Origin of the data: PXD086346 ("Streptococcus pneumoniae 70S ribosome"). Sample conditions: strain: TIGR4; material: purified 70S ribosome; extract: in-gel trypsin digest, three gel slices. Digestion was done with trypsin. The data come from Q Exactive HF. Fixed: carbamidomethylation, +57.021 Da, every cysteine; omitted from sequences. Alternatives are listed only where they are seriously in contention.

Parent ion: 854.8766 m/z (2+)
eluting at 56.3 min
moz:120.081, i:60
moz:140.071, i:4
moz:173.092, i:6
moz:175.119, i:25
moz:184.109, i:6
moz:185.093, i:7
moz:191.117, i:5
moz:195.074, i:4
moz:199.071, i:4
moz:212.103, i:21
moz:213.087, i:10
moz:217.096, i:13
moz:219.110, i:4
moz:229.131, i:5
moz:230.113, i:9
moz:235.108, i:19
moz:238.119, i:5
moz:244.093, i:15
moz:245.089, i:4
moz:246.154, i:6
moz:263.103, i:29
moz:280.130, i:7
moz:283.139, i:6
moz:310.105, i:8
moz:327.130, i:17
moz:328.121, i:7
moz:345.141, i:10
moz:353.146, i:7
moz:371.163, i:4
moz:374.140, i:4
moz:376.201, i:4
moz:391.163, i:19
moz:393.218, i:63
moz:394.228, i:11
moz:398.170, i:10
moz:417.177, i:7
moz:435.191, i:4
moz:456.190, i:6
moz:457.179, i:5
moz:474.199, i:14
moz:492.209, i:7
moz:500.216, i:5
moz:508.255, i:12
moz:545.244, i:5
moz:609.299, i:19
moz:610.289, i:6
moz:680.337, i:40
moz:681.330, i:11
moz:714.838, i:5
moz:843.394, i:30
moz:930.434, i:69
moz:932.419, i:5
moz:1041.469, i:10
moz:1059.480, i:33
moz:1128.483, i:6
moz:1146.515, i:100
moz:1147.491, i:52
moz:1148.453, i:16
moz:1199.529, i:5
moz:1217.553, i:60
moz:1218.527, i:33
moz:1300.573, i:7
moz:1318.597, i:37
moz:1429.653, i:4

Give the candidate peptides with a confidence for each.
FDQTASESYATDFAR
Conf.: confident

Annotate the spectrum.
1146.515 (y(10)) | 930.434 (y(8)) | 393.218 (y(3)) | 120.081 (immonium F) | 1217.553 (y(11)) | 680.337 (y(6)) | 1318.597 (y(12)) | 1059.480 (y(9)) | 843.394 (y(7)) | 263.103 (b(2)) | 175.119 (y(1)) | 212.103 (int(QT-H2O)) | 609.299 (y(5)) | 391.163 (b(3)) | 235.108 (a(2)) | 327.130 (int(DQT-H2O)) | 244.093 (int(DQ)) | 474.199 (b(4)-H2O) | 508.255 (y(4)) | 1041.469 (y(9)-H2O) | 345.141 (int(DQT)) | 230.113 (int(QT)) | 492.209 (b(4)) | 1300.573 (y(12)-H2O) | 1128.483 (y(10)-H2O) | 173.092 (int(TA)) | 246.154 (y(2)) | 1199.529 (y(11)-H2O) | 229.131 (y(2)-NH3) | 545.244 (b(5)-H2O) | 376.201 (y(3)-NH3) | 374.140 (b(3)-NH3) | 435.191 (int(ATDF)) | 245.089 (b(2)-H2O)

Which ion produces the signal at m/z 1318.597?
That's y(12) at m/z 1318.597, in other words the last 12 residues (TASESYATDFAR), charge 1+.

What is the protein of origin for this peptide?
Ribonuclease J (rnjB, A0A4L1HL03), residues 163 to 177 (other genes whose proteins hold it: 3).

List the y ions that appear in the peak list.
y1, y2, y3, y4, y5, y6, y7, y8, y9, y10, y11 and y12.